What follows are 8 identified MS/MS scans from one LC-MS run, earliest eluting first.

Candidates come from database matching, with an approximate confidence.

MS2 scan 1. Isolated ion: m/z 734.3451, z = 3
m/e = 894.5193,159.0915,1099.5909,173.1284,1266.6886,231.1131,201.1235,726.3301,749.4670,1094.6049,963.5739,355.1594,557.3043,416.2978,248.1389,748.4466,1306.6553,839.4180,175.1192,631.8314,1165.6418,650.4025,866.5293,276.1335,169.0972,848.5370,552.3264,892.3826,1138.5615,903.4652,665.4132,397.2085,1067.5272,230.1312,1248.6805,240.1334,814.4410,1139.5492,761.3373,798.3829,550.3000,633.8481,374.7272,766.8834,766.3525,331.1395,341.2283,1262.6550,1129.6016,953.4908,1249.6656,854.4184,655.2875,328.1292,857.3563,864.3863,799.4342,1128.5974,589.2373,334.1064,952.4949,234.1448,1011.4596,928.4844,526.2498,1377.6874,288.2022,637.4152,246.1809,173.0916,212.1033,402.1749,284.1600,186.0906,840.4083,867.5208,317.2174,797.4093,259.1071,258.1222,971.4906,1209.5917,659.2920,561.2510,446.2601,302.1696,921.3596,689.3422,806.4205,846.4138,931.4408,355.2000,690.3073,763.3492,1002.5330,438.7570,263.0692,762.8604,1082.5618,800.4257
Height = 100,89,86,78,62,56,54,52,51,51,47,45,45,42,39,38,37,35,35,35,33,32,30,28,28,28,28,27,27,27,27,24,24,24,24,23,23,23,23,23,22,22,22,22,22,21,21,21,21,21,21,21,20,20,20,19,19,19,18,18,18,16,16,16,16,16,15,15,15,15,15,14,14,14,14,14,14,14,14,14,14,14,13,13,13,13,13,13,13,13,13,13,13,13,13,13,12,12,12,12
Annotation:
y2: 246.1809
y3: 317.2174
y4: 446.2601
y7: 903.4652
y8: 1002.5330
y9: 1099.5909
y9^2: 550.3000
y10: 1262.6550
y10^2: 631.8314
y11: 1377.6874
y11^2: 689.3422
y12^2: 762.8604
y13^2: 798.3829
b2: 276.1335
y9-NH3: 1082.5618
b2-H2O: 258.1222
b2-NH3: 259.1071
b4-H2O: 402.1749
b5-NH3: 589.2373
b6-H2O: 659.2920
b8-H2O: 921.3596
a2: 248.1389
int(SGW): 331.1395
int(AM[Oxidation]D): 334.1064
immonium W: 159.0915
Peptide candidates:
#1 QFSGWAM[Oxidation]DYPVWRDEAVK, probability 0.99
Mods: oxidation on M7 | Organism: Dreissena polymorpha
Probably mixed in: TVTAMDVVYALKR/2 at m/z 733.91, with y1 175.1192, b2 201.1235, b3 302.1696, y3 416.2978, y5 650.4025, y6 749.4670, y7 848.5370, y9 1094.6049, y10 1165.6418, y11 1266.6886

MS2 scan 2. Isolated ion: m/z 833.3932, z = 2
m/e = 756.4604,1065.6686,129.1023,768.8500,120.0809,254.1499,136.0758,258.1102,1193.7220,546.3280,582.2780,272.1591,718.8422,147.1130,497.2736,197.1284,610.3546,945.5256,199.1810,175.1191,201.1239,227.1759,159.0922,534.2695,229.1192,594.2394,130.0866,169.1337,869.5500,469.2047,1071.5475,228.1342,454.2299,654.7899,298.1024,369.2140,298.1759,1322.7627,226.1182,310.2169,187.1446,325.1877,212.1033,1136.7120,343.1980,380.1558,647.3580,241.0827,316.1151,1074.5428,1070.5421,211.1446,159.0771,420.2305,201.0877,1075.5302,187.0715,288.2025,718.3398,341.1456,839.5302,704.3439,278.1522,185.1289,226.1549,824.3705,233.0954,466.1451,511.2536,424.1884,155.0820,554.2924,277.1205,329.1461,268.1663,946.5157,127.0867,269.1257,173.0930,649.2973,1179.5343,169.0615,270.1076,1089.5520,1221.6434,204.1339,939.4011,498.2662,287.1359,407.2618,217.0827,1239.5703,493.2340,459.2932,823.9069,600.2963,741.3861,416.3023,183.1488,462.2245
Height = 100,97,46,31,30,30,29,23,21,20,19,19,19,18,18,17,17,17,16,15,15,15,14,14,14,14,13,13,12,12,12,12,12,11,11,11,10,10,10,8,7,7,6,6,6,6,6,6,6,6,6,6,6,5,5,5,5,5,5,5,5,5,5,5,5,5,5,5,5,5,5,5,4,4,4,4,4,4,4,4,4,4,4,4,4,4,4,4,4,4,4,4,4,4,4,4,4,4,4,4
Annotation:
y1: 147.1130
y3: 420.2305
y4: 534.2695
y5: 647.3580
y8: 945.5256
y9: 1074.5428
y10: 1221.6434
b2: 187.0715
b3: 316.1151
y1-H2O: 129.1023
y1-NH3: 130.0866
b2-H2O: 169.0615
b3-H2O: 298.1024
a2: 159.0771
immonium F: 120.0809
Peptide candidates:
#1 EGEEFEGQIINC[Carbamidomethyl]LK, probability 0.90
Mods: carbamidomethylation on C12
Probably mixed in: GTIAEGAPVIPISAQLK/2 at m/z 832.98, with b3 272.1591, b4 343.1980, y4 459.2932, y5 546.3280, y7 756.4604, y8 869.5500, y10 1065.6686, y11 1136.7120, y12 1193.7220

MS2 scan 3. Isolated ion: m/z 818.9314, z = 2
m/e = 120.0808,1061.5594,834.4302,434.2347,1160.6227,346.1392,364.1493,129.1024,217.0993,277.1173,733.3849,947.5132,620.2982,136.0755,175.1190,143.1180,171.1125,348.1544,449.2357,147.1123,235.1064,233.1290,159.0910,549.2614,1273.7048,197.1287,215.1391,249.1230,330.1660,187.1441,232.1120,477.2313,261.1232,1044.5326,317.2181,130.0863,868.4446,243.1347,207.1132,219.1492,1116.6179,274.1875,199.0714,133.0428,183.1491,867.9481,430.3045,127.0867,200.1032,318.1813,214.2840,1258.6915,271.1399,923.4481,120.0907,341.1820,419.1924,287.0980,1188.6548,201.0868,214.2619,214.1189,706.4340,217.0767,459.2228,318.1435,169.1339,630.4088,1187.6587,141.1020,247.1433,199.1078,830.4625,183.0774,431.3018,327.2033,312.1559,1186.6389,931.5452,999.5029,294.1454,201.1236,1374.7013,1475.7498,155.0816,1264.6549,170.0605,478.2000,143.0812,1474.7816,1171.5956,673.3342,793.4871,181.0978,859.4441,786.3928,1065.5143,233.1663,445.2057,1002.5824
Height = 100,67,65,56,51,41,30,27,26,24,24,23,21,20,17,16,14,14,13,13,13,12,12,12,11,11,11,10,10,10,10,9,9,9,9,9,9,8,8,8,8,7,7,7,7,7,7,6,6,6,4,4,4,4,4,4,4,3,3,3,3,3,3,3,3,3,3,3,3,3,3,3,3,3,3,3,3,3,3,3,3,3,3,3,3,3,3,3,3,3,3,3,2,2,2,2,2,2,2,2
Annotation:
y1: 175.1190
y4: 434.2347
y5: 549.2614
y6: 620.2982
y7: 733.3849
y8: 834.4302
y9: 947.5132
y10: 1061.5594
y11: 1160.6227
y12: 1273.7048
b2: 235.1064
b3: 364.1493
b4: 477.2313
y10-NH3: 1044.5326
b2-H2O: 217.0993
b3-H2O: 346.1392
b4-H2O: 459.2228
a2: 207.1132
a4: 449.2357
int(LT-CO): 187.1441
int(LT-H2O): 197.1287
int(VN): 214.1189
int(LT): 215.1391
int(EI): 243.1347
int(SEI-H2O): 312.1559
int(IVN): 327.2033
int(SEI): 330.1660
immonium F: 120.0808
Peptide candidates:
#1 FSEIVNLTLADGTTR, probability 0.99
Mods: none | Organism: Dreissena polymorpha

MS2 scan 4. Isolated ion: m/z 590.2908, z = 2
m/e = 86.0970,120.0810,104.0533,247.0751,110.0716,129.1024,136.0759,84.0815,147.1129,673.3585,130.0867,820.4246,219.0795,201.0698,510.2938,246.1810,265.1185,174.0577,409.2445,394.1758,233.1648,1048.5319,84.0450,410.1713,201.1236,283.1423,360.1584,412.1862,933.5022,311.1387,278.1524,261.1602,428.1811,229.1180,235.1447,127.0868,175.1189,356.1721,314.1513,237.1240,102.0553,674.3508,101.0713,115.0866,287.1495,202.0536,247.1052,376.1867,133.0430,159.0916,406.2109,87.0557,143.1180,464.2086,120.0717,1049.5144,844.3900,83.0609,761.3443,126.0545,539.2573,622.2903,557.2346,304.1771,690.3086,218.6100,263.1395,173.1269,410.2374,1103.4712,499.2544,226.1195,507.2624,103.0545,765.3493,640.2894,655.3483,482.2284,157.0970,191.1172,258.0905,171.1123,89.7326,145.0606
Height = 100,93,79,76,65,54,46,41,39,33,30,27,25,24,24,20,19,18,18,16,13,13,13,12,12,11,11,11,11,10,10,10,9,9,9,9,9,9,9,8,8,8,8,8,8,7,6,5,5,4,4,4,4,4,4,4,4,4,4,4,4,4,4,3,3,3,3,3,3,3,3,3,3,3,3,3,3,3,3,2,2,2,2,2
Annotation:
y1: 147.1129
y2: 246.1810
y3: 409.2445
y4: 510.2938
y5: 673.3585
y6: 820.4246
y7: 933.5022
y8: 1048.5319
b2: 247.0751
b3: 360.1584
y1-H2O: 129.1024
y1-NH3: 130.0867
y5-H2O: 655.3483
a2: 219.0795
int(DL-CO): 201.1236
int(DL): 229.1180
int(LF-CO): 233.1648
int(YV-CO): 235.1447
int(YT-CO): 237.1240
int(LF): 261.1602
int(YV): 263.1395
int(YT): 265.1185
int(FY-CO): 283.1423
int(FY): 311.1387
int(DLF): 376.1867
int(FYT-H2O): 394.1758
int(YTY-H2O): 410.1713
int(FYT): 412.1862
int(YTY): 428.1811
immonium K-NH3: 84.0815
immonium L/I: 86.0970
immonium M: 104.0533
immonium F: 120.0810
immonium Y: 136.0759
Peptide candidates:
#1 MDLFYTYVK, probability 0.99
Mods: none | Organism: Dreissena polymorpha

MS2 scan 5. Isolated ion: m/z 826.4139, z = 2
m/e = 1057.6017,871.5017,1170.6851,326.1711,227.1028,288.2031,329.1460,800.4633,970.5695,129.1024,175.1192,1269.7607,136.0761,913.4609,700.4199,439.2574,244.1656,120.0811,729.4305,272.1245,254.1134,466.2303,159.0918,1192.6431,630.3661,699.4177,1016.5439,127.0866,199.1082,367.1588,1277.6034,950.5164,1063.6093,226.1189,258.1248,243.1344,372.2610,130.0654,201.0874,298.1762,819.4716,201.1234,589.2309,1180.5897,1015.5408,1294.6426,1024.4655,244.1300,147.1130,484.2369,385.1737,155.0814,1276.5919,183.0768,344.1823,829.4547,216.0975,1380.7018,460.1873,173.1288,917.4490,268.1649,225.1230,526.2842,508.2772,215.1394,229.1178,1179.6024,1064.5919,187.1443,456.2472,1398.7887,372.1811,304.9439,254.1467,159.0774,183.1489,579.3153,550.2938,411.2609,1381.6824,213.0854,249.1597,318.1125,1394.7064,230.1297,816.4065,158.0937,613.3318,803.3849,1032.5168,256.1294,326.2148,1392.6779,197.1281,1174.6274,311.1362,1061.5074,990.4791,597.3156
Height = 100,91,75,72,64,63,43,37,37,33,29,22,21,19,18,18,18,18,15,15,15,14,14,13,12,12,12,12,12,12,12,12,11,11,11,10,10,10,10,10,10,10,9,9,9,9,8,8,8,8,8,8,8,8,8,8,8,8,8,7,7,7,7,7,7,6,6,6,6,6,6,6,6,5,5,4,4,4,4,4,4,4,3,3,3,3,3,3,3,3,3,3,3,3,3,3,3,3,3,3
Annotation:
y1: 147.1130
y2: 244.1656
y3: 372.2610
y7: 819.4716
y8: 950.5164
y10: 1192.6431
y12: 1380.7018
b2: 201.0874
b3: 272.1245
b4: 329.1460
b5: 460.1873
b6: 589.2309
y1-H2O: 129.1024
y10-H2O: 1174.6274
b2-H2O: 183.0768
b3-H2O: 254.1134
b4-H2O: 311.1362
a3: 244.1300
immonium F: 120.0811
Peptide candidates:
#1 [Acetyl]-ASAGMELMFNSVKPK, probability 0.99
Mods: acetylation on the N-terminus | Organism: Dreissena polymorpha

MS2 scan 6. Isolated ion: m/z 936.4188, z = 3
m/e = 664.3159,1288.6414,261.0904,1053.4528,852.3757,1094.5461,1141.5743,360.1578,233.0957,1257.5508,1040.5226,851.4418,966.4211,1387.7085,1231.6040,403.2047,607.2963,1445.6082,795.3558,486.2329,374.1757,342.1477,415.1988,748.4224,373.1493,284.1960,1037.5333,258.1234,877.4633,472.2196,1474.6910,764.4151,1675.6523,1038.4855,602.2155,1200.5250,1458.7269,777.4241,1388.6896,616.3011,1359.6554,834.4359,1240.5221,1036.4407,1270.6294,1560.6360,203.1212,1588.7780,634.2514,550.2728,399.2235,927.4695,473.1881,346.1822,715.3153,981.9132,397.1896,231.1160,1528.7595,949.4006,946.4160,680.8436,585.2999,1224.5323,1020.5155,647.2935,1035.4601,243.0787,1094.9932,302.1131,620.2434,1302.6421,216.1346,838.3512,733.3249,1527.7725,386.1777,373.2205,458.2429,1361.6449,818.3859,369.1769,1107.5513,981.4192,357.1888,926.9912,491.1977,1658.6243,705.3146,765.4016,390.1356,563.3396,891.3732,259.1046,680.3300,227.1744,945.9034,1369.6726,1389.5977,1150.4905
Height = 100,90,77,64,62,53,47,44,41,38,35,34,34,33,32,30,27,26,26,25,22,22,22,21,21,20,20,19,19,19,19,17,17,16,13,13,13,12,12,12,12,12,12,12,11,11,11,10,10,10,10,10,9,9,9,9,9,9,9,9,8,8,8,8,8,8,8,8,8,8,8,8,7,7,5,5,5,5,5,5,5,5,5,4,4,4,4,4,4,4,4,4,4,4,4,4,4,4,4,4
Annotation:
y4: 346.1822
y5: 403.2047
y6: 550.2728
y7: 607.2963
y8: 664.3159
y9: 795.3558
y10: 852.3757
y11: 966.4211
y12: 1053.4528
y13: 1200.5250
y14: 1257.5508
y16: 1445.6082
y17: 1560.6360
y18: 1675.6523
y20^2: 945.9034
y21^2: 981.4192
y25^2: 1224.5323
b2: 261.0904
b3: 360.1578
b4: 491.1977
b5: 620.2434
b6: 733.3249
y5-NH3: 386.1777
y8-NH3: 647.2935
y11-NH3: 949.4006
y12-H2O: 1035.4601
y12-NH3: 1036.4407
y14-NH3: 1240.5221
y18-NH3: 1658.6243
y24-NH3^2: 1150.4905
b2-H2O: 243.0787
b3-H2O: 342.1477
b4-H2O: 473.1881
b6-H2O: 715.3153
a2: 233.0957
int(MV-CO): 203.1212
int(SK): 216.1346
int(LL): 227.1744
int(MV): 231.1160
int(SNG): 259.1046
int(MEL): 374.1757
y21^2+i: 981.9132
Peptide candidates:
#1 EMVMELLASKDDGMGFSNGMGGFGGGGR, probability 0.90
Mods: none | Organism: Dreissena polymorpha

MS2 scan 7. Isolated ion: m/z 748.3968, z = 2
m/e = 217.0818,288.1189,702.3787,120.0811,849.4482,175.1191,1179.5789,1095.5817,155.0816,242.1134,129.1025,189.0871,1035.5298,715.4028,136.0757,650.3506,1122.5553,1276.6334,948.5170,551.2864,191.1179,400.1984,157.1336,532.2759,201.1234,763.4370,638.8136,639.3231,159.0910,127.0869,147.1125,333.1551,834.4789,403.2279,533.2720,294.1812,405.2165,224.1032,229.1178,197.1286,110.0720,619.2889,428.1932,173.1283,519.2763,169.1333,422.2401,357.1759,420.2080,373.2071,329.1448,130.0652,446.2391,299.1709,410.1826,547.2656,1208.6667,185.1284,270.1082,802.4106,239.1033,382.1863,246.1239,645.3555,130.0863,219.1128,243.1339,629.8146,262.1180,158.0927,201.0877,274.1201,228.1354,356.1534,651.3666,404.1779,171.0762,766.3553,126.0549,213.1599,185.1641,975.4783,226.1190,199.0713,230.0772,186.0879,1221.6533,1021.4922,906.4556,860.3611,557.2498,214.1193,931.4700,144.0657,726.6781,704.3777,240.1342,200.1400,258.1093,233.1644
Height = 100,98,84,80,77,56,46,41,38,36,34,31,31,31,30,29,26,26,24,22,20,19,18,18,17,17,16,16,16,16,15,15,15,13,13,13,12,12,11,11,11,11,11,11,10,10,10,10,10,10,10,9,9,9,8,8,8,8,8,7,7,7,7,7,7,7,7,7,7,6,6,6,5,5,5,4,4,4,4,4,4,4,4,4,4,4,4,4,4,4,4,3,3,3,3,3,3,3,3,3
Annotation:
y1: 147.1125
y2: 294.1812
y3: 422.2401
y4: 551.2864
y5: 650.3506
y6: 763.4370
y7: 834.4789
y8: 948.5170
y9: 1095.5817
y10: 1208.6667
b2: 217.0818
b3: 288.1189
y1-H2O: 129.1025
y1-NH3: 130.0863
y3-NH3: 405.2165
y4-H2O: 533.2720
b2-H2O: 199.0713
b3-H2O: 270.1082
a2: 189.0871
int(NAI): 299.1709
int(FNA): 333.1551
int(VEQ): 357.1759
int(AIFN): 446.2391
immonium F: 120.0811
Peptide candidates:
#1 SEAIFNAIVEQFK, probability 0.99
Mods: none | Organism: Dreissena polymorpha

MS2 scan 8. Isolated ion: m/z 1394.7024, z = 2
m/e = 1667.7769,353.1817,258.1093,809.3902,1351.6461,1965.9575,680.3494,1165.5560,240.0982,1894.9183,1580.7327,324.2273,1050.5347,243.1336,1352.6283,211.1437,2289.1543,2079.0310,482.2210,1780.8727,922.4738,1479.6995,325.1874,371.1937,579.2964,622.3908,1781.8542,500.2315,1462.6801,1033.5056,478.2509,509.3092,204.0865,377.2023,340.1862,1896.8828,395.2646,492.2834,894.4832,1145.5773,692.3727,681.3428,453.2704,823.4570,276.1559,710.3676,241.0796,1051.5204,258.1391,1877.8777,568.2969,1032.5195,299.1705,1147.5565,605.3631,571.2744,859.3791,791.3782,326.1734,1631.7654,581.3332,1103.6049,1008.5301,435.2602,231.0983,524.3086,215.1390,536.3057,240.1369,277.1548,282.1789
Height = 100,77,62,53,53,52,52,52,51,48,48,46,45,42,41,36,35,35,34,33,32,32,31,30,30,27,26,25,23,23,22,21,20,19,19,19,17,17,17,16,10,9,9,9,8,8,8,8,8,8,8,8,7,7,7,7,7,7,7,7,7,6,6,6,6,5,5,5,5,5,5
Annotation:
y2: 276.1559
y3: 377.2023
y4: 478.2509
y5: 579.2964
y6: 680.3494
y7: 809.3902
y8: 922.4738
y9: 1050.5347
y10: 1165.5560
y11: 1351.6461
y12: 1479.6995
y13: 1580.7327
y14: 1667.7769
y15: 1780.8727
y16: 1894.9183
y17: 1965.9575
y18: 2079.0310
y20: 2289.1543
b2: 258.1093
b3: 371.1937
b4: 500.2315
b6: 710.3676
b7: 823.4570
b8: 894.4832
b9: 1008.5301
y7-H2O: 791.3782
y9-H2O: 1032.5195
y9-NH3: 1033.5056
y10-H2O: 1147.5565
y12-NH3: 1462.6801
y16-NH3: 1877.8777
b2-H2O: 240.0982
b2-NH3: 241.0796
b3-H2O: 353.1817
b4-H2O: 482.2210
b6-H2O: 692.3727
b10-H2O: 1103.6049
int(PI): 211.1437
int(LE-CO): 215.1390
int(ET): 231.0983
int(LE): 243.1336
int(LAN): 299.1705
int(PIL): 324.2273
int(LEP): 340.1862
int(PILA): 395.2646
int(LEPI): 453.2704
int(PILAN): 509.3092
int(PILANL): 622.3908
Peptide candidates:
#1 EQLEPILANLSTQWDQLETTTTEK, probability 0.99
Mods: none | Organism: Dreissena polymorpha

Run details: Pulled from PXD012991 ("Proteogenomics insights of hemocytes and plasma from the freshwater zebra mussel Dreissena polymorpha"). The biological material was derived from Dreissena polymorpha. Protease for the digest: trypsin. Measured on Q Exactive.